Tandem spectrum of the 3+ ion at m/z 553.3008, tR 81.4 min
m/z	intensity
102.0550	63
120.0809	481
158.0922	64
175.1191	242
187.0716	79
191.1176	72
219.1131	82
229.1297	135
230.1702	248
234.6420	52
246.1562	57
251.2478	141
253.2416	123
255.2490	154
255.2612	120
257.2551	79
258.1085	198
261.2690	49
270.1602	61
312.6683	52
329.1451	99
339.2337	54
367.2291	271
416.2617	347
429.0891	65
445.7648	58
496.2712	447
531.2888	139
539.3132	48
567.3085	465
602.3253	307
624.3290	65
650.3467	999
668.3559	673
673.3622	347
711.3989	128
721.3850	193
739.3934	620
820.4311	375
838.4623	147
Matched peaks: 175.1191 = y1, 246.1562 = y2, 416.2617 = y4, 531.2888 = y5, 602.3253 = y6, 673.3622 = y7, 820.4311 = y8, 367.2291 = b1, 496.2712 = b2, 567.3085 = b3, 668.3559 = b4, 739.3934 = b5, 838.4623 = b6, 158.0922 = y1-NH3, 229.1297 = y2-NH3, 650.3467 = b4-H2O, 721.3850 = b5-H2O, 339.2337 = a1, 539.3132 = a3, 711.3989 = a5, 187.0716 = internal-AD, 191.1176 = internal-FA-CO, 219.1131 = internal-FA, 258.1085 = internal-AAD, 329.1451 = internal-AADA, 102.0550 = imm(E), 120.0809 = imm(F), 230.1702 = tag ion
Candidate sequences:
1. (+229.16)-HEATAVFAADAVAR [confident]
Modified residues: a TMT 6/10/11-plex tag on the N-terminus
Molecular formula: C70[13C]4H117N20[15N]O22
Calculated mass: 1656.8787 Da
Intensity explained: 88%
Bonds covered: 12 of 13
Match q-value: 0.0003
From protein: 2-hydroxyacyl-CoA lyase 2 (A0A3Q2DE02)
Residues the ladder does not order: A11-V12

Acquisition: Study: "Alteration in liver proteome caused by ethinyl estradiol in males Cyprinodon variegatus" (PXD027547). Organism of origin: Cyprinodon variegatus. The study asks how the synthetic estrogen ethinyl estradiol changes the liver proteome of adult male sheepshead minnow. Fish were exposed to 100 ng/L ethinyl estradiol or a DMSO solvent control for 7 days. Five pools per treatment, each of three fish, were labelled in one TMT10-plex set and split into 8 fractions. Experimental condition: run type: fraction series; material: liver; sex: male; TMT mix: 5 ethinyl estradiol 100 ng/L pools and 5 solvent control (DMSO) pools; time: 7 days exposure. The sample was digested using trypsin. These spectra were measured on LTQ Orbitrap Elite.